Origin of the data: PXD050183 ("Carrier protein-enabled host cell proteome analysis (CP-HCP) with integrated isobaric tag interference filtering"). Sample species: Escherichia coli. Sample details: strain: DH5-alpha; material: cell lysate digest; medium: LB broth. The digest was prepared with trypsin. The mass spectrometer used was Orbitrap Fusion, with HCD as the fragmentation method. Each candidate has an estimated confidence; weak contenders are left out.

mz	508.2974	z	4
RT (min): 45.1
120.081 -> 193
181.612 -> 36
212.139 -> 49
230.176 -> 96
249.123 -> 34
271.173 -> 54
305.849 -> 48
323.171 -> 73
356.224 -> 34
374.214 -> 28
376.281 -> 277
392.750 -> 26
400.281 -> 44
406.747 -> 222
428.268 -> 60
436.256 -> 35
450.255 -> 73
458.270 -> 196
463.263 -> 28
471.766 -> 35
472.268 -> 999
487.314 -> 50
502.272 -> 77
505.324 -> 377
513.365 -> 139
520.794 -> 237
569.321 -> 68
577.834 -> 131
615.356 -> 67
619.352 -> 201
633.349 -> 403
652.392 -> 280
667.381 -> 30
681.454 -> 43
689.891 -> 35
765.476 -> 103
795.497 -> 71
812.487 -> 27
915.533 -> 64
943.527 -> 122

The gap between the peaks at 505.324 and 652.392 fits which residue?
The gap amounts to 147.068; the matching residue is phenylalanine (F) at residue mass 147.068.

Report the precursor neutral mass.
2029.160 Da = 4 × (m/z − 1.00728).

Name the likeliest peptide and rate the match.
[+229.1629]-RVPETMPPQLFEK[+229.1629] (99%)

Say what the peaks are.
376.28 y1, 505.32 y2, 652.39 y3, 765.48 y4, 356.22 b4++, 812.49 b5, 406.75 b5++, 943.53 b6, 472.27 b6++, 520.79 b7++, 569.32 b8++, 633.35 b9++, 689.89 b10++, 487.31 y2-H2O, 463.26 b6-H2O++, 915.53 a6, 323.17 int. PPQ, 436.26 int. PPQL, 120.08 Imm-F